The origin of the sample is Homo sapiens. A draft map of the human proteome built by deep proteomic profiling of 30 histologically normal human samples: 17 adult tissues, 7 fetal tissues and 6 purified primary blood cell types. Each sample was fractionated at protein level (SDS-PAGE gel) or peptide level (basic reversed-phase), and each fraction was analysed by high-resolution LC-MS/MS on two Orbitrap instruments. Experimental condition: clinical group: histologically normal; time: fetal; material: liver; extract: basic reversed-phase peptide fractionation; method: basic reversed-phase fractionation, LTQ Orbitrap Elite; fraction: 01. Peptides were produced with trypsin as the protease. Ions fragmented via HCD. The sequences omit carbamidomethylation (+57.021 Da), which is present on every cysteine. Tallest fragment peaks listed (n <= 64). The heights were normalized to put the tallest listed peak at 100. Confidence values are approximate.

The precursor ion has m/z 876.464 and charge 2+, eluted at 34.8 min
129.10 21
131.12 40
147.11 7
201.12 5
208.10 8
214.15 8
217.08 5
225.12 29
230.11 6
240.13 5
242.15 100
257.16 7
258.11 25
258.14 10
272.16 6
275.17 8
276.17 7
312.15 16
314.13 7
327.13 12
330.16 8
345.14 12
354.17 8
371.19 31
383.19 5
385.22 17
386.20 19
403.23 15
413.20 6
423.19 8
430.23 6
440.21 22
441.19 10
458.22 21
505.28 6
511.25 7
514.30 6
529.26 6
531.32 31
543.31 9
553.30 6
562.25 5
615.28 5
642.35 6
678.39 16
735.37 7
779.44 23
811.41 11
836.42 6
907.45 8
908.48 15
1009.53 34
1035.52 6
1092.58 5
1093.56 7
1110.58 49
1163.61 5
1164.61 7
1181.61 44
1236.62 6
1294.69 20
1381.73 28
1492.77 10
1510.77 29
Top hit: LQESLATTETFKQQK
Estimated probability: 0.99
PTMs: none; Elemental formula: C76H126N20O27; Share of listed intensity explained: 83%; Protein: Long-chain fatty acid transport protein 3 (SLC27A3, Q5K4L6); Location: 624-638; Organism: Homo sapiens; Precursor neutral mass: 1750.913 Da; Order taken from the database: L1-Q2
Assignments: 242.15 -> b2; 1110.58 -> y9; 1181.61 -> y10; 1009.53 -> y8; 371.19 -> b3; 531.32 -> y4; 225.12 -> b2-NH3; 1510.77 -> y13; 1381.73 -> y12; 258.11 -> QE internal; 779.44 -> y6; 440.21 -> b4-H2O; 129.10 -> y1-H2O; 458.22 -> b4; 1294.69 -> y11; 386.20 -> y3-NH3; 385.22 -> y3-H2O; 678.39 -> y5; 312.15 -> ESL-H2O internal; 908.48 -> y7; 403.23 -> y3; 327.13 -> QES-H2O internal; 345.14 -> QES internal; 811.41 -> y14-NH3²⁺; 1492.77 -> y13-H2O; 258.14 -> y2-NH3; 441.19 -> b4-NH3; 275.17 -> y2; 214.15 -> a2; 354.17 -> b3-NH3; 330.16 -> ESL internal; 147.11 -> y1; 276.17 -> FK internal; 1164.61 -> y10-H2O isotope; 257.16 -> y2-H2O; 230.11 -> QE-CO internal; 642.35 -> b6; 505.28 -> TFKQ internal; 272.16 -> SLA internal; 430.23 -> a4; 514.30 -> y4-NH3; 553.30 -> b5-H2O; 1163.61 -> y10-H2O; 201.12 -> SL internal; 217.08 -> ES internal